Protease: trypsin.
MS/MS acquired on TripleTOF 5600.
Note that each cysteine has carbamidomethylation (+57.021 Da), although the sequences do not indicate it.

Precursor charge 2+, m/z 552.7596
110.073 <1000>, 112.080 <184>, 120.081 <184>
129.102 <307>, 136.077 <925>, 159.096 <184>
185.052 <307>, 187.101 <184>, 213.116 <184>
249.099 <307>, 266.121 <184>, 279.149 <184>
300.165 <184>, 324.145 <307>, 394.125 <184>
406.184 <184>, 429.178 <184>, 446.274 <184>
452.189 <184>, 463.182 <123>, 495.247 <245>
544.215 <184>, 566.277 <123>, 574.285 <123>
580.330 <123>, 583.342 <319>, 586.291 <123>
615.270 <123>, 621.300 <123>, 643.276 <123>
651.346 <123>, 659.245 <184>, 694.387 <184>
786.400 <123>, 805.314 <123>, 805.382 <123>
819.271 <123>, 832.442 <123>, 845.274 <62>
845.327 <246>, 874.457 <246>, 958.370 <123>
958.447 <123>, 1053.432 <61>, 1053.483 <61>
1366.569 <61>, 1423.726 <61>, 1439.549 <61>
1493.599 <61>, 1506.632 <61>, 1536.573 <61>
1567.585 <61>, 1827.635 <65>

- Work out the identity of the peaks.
    446.274 y3
  583.342 y4
  874.457 y6
  495.247 y7^2+
  394.125 b3
  659.245 b5
  845.327 b6
  129.102 y1-H2O
  544.215 internal-DYQH
  615.270 internal-YQHW
  110.073 imm H
  136.077 imm Y

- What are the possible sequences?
  DDYQHWIK
Assignment confidence: 98%

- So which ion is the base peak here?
  m/z 110.073: imm H, the immonium ion of histidine.

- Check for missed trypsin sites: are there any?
  No missed sites.